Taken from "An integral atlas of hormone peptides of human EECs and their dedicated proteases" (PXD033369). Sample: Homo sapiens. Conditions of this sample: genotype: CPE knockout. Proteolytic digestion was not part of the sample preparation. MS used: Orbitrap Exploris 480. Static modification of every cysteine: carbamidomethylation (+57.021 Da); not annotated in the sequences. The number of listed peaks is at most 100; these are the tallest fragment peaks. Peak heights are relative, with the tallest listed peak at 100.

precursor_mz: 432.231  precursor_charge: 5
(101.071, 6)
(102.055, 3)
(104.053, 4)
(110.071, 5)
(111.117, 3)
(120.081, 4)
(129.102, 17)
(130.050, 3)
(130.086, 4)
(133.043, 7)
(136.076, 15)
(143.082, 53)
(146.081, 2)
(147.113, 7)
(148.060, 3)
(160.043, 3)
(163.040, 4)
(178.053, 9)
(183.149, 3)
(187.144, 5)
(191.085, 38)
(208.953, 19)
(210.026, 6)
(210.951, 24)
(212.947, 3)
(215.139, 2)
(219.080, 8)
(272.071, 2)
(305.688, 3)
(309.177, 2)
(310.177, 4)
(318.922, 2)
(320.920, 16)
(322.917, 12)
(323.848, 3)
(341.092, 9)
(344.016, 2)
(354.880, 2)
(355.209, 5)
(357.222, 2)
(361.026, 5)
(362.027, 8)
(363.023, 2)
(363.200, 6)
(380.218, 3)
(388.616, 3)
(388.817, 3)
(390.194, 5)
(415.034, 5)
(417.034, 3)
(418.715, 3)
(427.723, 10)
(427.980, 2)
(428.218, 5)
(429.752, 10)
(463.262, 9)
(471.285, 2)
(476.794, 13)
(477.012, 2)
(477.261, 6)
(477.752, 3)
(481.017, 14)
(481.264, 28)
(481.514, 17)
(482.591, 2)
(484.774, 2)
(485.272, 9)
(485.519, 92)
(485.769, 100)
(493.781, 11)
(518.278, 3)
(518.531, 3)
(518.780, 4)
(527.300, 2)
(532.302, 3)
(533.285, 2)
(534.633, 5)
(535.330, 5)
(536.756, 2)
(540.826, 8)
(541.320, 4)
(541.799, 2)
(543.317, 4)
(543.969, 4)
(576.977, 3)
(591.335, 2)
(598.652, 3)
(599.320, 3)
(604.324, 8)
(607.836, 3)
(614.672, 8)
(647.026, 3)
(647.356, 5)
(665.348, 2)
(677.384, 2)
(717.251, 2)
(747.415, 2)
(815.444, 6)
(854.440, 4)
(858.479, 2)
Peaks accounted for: 101.071 imm Q, 102.055 imm E, 104.053 imm M, 110.071 imm H, 129.102 y1-H2O, 130.086 y1-NH3, 136.076 imm Y, 147.113 y1, 191.085 a2, 219.080 b2, 310.177 y2, 380.218 y6++, 388.616 y16^5, 388.817 y16^5 M+1, 429.752 y7++, 485.272 y8-NH3++, 493.781 y8++, 536.756 b9++, 543.317 y9++, 576.977 y14+++, 599.320 y10-NH3++, 607.836 y10++, 614.672 y15+++, 647.026 y16+++, 647.356 y16+++ M+1, 665.348 y11++
Peptide matches:
1. SMPIRKDDEVQVVRGHYK (confidence 99%)
Formula: C93H153N29O28S
Monoisotopic mass: 2156.1161 Da
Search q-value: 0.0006
Residues whose order the peaks leave open: S1-M2, R5-D7, V13-H16